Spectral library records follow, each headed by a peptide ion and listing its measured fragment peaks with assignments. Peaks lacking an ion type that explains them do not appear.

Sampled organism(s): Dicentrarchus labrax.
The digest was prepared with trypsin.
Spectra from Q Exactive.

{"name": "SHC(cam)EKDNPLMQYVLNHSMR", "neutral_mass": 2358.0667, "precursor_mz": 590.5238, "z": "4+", "peaks": [[175.119,33,"y1"],[183.149,27,"PL-CO internal"],[185.165,90,"VL-CO internal"],[211.144,20,"PL internal"],[213.160,84,"VL internal"],[225.098,97,"b2"],[260.106,35,"MQ internal"],[265.629,12,"y4++"],[385.128,19,"b3"],[393.191,38,"y3"],[423.168,18,"MQY internal"],[484.697,11,"b8++"],[514.171,15,"b4"],[530.250,41,"y4"],[541.240,14,"b9++"],[565.282,12,"y9-H2O++"],[565.776,21,"y9-NH3++"],[639.808,17,"y10++"],[644.292,78,"y5"],[670.789,18,"b11++"],[740.349,15,"y6-NH3"],[757.296,12,"b6"],[757.376,100,"y6"],[854.307,25,"b7-NH3"],[856.445,50,"y7"],[871.334,18,"b7"],[1019.508,55,"y8"],[1130.542,12,"y9-NH3"],[1147.567,18,"y9"],[1278.607,12,"y10"]]}
Match confidence: firm, 99%

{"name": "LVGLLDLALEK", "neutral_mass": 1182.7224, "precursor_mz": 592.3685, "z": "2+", "peaks": [[84.045,2,"imm(E-H2O)"],[84.081,3,"imm(K-NH3)"],[86.097,100,"imm(L/I)"],[102.055,1,"imm(E)"],[129.102,4,"y1-H2O"],[130.086,3,"y1-NH3"],[143.118,7,"GL-CO internal"],[147.113,5,"y1"],[171.113,3,"GL internal"],[185.129,2,"LA internal"],[185.165,96,"a2"],[201.124,2,"LD-CO internal"],[213.160,26,"b2"],[229.118,2,"LD internal"],[243.134,2,"LE internal"],[258.145,5,"y2-H2O"],[270.181,26,"b3"],[276.156,5,"y2"],[284.197,4,"GLL internal"],[300.155,6,"DLA internal"],[342.202,4,"LLD internal"],[355.270,6,"a4"],[383.265,3,"b4"],[389.239,10,"y3"],[399.223,5,"GLLD internal"],[413.239,6,"LDLA internal"],[442.265,2,"y4-H2O"],[460.276,11,"y4"],[555.351,3,"y5-H2O"],[573.360,12,"y5"],[688.386,15,"y6"],[801.471,18,"y7"],[914.558,3,"y8"],[971.576,38,"y9"],[1070.645,3,"y10"]]}
Match confidence: firm, 99%

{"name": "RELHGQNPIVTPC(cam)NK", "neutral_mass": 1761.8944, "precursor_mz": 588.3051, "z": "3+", "peaks": [[129.103,66,"y1-H2O"],[130.087,20,"y1-NH3"],[147.113,23,"y1"],[183.150,25,"PI-CO internal"],[211.145,18,"PI internal"],[213.160,18,"IV internal"],[243.108,16,"QN internal"],[261.155,18,"y2"],[361.190,25,"b6++"],[399.234,17,"b3"],[418.213,60,"b7++"],[466.741,48,"b8++"],[518.241,100,"y4"],[536.292,38,"b4"],[593.319,35,"b5"],[619.287,36,"y5"],[700.346,21,"y6-H2O"],[718.355,71,"y6"],[831.440,19,"y7"],[835.416,64,"b7"],[928.494,46,"y8"]]}
Match confidence: firm, 99%